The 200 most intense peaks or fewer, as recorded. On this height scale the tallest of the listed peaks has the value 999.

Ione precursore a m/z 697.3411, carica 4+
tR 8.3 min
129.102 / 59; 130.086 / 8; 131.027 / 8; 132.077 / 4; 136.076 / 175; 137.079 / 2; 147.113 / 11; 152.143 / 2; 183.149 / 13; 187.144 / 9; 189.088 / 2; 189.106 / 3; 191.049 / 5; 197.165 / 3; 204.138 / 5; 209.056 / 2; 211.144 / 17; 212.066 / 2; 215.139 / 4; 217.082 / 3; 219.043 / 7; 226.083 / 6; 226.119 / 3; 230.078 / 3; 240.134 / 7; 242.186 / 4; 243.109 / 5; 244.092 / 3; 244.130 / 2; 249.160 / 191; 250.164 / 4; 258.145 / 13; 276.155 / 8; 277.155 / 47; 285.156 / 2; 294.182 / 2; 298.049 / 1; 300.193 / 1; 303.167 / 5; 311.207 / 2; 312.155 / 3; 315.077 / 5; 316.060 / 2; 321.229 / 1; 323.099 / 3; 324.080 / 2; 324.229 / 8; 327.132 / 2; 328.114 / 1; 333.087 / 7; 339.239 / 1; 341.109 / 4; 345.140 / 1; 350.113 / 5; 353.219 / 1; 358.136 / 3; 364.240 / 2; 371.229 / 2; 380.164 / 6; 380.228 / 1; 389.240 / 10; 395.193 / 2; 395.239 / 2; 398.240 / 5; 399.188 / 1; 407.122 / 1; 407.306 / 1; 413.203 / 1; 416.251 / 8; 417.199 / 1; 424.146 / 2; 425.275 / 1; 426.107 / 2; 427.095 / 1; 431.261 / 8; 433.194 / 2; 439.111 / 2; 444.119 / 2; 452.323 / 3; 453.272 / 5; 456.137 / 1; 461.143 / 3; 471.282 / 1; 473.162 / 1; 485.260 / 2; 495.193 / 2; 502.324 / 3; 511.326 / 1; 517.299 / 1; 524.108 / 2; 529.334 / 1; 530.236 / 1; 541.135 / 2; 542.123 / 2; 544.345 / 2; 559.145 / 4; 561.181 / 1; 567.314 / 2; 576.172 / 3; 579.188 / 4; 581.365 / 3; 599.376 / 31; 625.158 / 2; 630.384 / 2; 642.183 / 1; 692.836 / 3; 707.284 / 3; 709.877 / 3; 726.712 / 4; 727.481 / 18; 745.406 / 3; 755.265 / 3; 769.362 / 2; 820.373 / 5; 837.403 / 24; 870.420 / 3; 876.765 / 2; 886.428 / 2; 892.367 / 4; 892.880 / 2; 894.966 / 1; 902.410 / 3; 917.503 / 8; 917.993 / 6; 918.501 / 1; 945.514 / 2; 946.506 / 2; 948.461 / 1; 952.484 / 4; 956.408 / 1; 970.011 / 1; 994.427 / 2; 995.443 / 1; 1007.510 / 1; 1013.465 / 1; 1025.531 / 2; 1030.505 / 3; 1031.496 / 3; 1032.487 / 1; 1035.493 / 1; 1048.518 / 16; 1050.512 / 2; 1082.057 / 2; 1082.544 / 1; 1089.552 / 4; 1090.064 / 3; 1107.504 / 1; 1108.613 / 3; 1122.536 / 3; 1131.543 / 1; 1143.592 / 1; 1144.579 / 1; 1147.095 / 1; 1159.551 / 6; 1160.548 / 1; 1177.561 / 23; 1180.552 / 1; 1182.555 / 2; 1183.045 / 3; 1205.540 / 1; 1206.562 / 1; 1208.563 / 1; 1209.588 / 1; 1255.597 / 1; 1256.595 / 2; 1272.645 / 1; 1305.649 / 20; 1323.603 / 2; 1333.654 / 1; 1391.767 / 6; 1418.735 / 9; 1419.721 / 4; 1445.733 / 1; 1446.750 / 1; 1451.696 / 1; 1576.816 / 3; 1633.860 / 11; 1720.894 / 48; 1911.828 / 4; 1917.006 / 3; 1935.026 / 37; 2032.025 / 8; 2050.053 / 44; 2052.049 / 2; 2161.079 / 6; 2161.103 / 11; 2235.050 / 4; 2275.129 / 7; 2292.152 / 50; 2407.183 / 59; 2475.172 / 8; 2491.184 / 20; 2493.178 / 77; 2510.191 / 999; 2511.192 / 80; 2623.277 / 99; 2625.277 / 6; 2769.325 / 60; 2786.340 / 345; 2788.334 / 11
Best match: YICDNQDTISSKLKECCDKPLLEK
Assignment confidence: 0.99
Could also be: none found
Modified residues: none
Formula: C118H196N30O41S3
Matched intensity: 87%
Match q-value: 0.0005
What each peak is:
129.102	y1-H2O
130.086	y1-NH3
136.076	imm(Y)
137.079	imm(Y) iso1
147.113	y1
183.149	PL-CO internal
187.144	TI-CO internal
189.088	DT-CO internal
191.049	CD-CO internal
211.144	PL internal
215.139	TI internal
217.082	DT internal
219.043	CD internal
230.078	DN internal
242.186	KL internal
243.109	NQ internal
244.092	QD internal
244.130	DK internal
249.160	a2
250.164	a2 iso1
258.145	y2-H2O
276.155	y2
277.155	b2
285.156	SSK-H2O internal
300.193	y5²⁺
303.167	SSK internal
324.229	PLL internal
327.132	QDT-H2O internal
333.087	CDN internal
339.239	KPL internal
345.140	QDT internal
358.136	DNQ internal
364.240	y6²⁺
371.229	y3-H2O
380.164	b3
389.240	y3
416.251	ISSK internal
417.199	DTIS internal
452.323	KPLL internal
453.272	PLLE internal
461.143	CDNQ internal
473.162	DNQD internal
495.193	b4
502.324	y4
581.365	y5-H2O
599.376	y5
692.836	prec-H2O⁴⁺
709.877	y12²⁺
726.712	y19³⁺
837.403	y22³⁺
945.514	y8
1025.531	y18²⁺
1030.505	y9-H2O
1048.518	y9
1089.552	y19²⁺
1159.551	y10-H2O
1160.548	y10-H2O iso1
1177.561	y10
1255.597	y22²⁺
1305.649	y11
1418.735	y12
1633.860	y14
1720.894	y15
1917.006	y17-H2O
1935.026	y17
2050.053	y18
2161.103	y19-NH3
2275.129	y20-NH3
2292.152	y20
2407.183	y21
2493.178	b22-H2O
2510.191	y22
2511.192	y22 iso1
2623.277	y23
2786.340	prec

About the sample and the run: A shotgun proteomics data analysis pipeline and database were developed to identify human-infectious virus species from proteomic data. For evaluation, supernatants of Vero cell cultures infected with three Togaviridae (Rio Negro, Sindbis and Pixuna virus) and a negative sample were analysed. Culture supernatant lysed in LDS buffer with beta-mercaptoethanol, heated, sonicated, bead-disrupted; proteins bound to Sera-Mag beads (SP3), ethanol-washed, on-bead trypsin digestion 15 min at 50°C; LC-MS/MS on Q Exactive. Recorded for this sample: strain: Vero; material: cell culture supernatant; extract: SP3 bead-based trypsin digest. Protein cleavage by trypsin. What were the spectra measured on? Q Exactive.